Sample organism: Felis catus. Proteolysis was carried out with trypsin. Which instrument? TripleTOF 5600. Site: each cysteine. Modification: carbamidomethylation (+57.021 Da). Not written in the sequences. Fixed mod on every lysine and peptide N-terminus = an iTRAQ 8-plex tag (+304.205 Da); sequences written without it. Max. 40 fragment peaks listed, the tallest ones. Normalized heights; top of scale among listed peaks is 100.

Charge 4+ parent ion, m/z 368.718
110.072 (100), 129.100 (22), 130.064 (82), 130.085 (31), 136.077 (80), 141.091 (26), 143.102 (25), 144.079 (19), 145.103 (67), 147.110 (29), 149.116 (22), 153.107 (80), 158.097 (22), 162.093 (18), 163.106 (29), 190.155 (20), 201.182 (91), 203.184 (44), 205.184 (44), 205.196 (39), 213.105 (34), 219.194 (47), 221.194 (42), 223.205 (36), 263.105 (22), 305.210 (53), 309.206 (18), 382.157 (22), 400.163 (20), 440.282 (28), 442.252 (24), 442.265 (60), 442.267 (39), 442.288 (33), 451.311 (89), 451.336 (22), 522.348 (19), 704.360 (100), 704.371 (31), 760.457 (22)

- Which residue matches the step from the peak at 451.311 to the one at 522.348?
  The distance between the peaks is 71.037, which fits the residue mass of alanine (A), 71.037.

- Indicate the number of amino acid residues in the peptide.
  It contains 7 residues.

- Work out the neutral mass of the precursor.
  The expression (m/z − 1.00728) × 4 evaluates to 1470.843 Da.

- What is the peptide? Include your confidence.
    HFDFVAK: secure, 99%

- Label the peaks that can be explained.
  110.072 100 H immonium
129.100 22 none
130.064 82 none
130.085 31 none
136.077 80 none
141.091 26 none
143.102 25 none
144.079 19 none
145.103 67 none
147.110 29 none
149.116 22 none
153.107 80 none
158.097 22 none
162.093 18 none
163.106 29 none
190.155 20 none
201.182 91 none
203.184 44 none
205.184 44 none
205.196 39 none
213.105 34 none
219.194 47 none
221.194 42 none
223.205 36 none
263.105 22 none
305.210 53 cleaved tag
309.206 18 none
382.157 22 none
400.163 20 none
440.282 28 none
442.252 24 none
442.265 60 y5++
442.267 39 b1+
442.288 33 none
451.311 89 y1+
451.336 22 none
522.348 19 y2+
704.360 100 none
704.371 31 b3+
760.457 22 none

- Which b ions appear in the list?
  b1 and b3.

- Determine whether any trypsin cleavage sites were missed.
  Missed sites: 0.

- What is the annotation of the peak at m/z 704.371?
  You are looking at b3+ at m/z 704.371, which corresponds to the first 3 residues (HFD), charge 1+.